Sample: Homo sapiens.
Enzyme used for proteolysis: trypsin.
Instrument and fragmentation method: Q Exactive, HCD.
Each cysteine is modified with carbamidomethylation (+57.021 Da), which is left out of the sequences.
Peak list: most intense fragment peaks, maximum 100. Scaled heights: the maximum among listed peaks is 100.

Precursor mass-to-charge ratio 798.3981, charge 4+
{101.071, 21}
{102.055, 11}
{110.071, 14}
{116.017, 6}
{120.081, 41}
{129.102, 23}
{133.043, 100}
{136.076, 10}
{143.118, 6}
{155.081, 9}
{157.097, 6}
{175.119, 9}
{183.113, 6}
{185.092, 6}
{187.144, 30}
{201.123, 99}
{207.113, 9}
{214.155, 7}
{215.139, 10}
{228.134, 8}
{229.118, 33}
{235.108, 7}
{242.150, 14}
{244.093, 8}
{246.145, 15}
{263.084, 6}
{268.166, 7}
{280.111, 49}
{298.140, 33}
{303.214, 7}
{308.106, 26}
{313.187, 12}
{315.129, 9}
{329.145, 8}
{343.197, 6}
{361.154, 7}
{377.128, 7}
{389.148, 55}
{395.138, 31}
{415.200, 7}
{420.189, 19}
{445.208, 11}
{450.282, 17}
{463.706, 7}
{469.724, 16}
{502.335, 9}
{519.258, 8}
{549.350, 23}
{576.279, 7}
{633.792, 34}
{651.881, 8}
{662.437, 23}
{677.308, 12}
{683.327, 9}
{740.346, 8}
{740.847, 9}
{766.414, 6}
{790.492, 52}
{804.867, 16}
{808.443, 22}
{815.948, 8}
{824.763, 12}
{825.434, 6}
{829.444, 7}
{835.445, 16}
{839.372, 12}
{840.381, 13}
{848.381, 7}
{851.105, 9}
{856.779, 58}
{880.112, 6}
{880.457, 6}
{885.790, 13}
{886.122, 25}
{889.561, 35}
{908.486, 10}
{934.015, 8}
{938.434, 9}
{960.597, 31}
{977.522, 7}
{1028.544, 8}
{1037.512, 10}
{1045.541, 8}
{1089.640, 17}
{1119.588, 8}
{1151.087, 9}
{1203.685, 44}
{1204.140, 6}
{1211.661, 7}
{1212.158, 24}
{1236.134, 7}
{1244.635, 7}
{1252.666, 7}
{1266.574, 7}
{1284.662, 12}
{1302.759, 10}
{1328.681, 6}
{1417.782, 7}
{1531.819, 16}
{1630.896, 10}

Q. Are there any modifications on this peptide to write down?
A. Yes, the peptide has oxidation on M9.

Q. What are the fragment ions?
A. 303.214 y2; 450.282 y3; 549.350 y4; 662.437 y5; 790.492 y6; 889.561 y7; 960.597 y8; 1089.640 y9; 1203.685 y10; 1302.759 y11; 651.881 y11^2+; 1417.782 y12; 1531.819 y13; 766.414 y13^2+; 1630.896 y14; 815.948 y14^2+; 934.015 y16^2+; 977.522 y17^2+; 1151.087 y20^2+; 1236.134 y22^2+; 1284.662 y23^2+; 856.779 y23^3+; 885.790 y24^3+; 229.118 b2; 389.148 b3; 129.102 y1-18; 1204.140 y22-64^2+; 1252.666 y23-64^2+; 201.123 a2; 361.154 a3; 155.081 PG internal; 157.097 SP-28 internal; 185.092 SP internal; 207.113 FS-28 internal; 214.155 QL-28 internal; 228.134 VQ internal; 235.108 FS internal; 242.150 QL internal; 244.093 NE internal; 268.166 PGL internal; 280.111 CF-28 internal; 308.106 CF internal; 313.187 VVN internal; 315.129 NEA internal; 329.145 VND internal; 377.128 CFS-18 internal; 395.138 CFS internal; 415.200 PGLM[Oxidation] internal; 101.071 Imm-Q; 102.055 Imm-E; 110.071 Imm-H; 120.081 Imm-F; 133.043 Imm-C(cam); 886.122 y24^3+ isotope

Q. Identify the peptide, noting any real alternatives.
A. DLCFSPGLM[Oxidation]EASHVVNDVNEAVQLVFRK
How sure: firm

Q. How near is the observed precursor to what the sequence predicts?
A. Compared with the calculated m/z (798.3970), the error amounts to +1.4 ppm.

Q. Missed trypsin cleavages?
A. The number of missed sites is 1: after R27.

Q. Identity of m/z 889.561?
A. m/z 889.561 is due to y7, that is, the last 7 residues (VQLVFRK), charge 1+.